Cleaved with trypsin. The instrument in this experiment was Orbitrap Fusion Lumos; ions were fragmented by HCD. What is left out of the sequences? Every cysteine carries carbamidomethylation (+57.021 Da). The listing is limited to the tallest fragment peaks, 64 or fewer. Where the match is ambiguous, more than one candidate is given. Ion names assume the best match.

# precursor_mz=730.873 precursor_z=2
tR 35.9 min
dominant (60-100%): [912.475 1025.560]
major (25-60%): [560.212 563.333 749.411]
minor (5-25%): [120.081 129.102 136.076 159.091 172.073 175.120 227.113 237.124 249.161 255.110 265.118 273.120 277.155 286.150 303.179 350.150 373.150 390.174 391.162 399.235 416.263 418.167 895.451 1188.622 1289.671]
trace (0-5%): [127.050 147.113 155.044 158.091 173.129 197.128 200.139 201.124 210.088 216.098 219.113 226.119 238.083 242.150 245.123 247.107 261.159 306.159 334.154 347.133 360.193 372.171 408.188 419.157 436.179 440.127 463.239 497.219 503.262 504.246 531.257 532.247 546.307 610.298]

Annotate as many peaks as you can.
912.475 y9+, 1025.560 y10+, 1188.622 y11+, 136.076 immonium Y, 273.120 b3+, 255.110 b3-H2O+, 172.073 b2+, 175.120 y1+, 237.124 internal TY-CO, 418.167 b4-H2O+, 249.161 internal YL-CO, 1289.671 y12+, 303.179 y2+, 286.150 y2-NH3+, 265.118 internal TY, 277.155 internal YL, 895.451 y9-NH3+, 155.044 b2-NH3+, 158.091 y1-NH3+, 419.157 b4-NH3+, 247.107 internal TY-H2O, 245.123 a3+, 360.193 y3+, 201.124 internal LS, 436.179 b4+, 408.188 a4+, 532.247 b5-NH3+, 216.098 internal SAG, 173.129 internal LS-CO, 531.257 b5-H2O+

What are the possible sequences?
1) NGTYLSAGHSIGQR | 0.90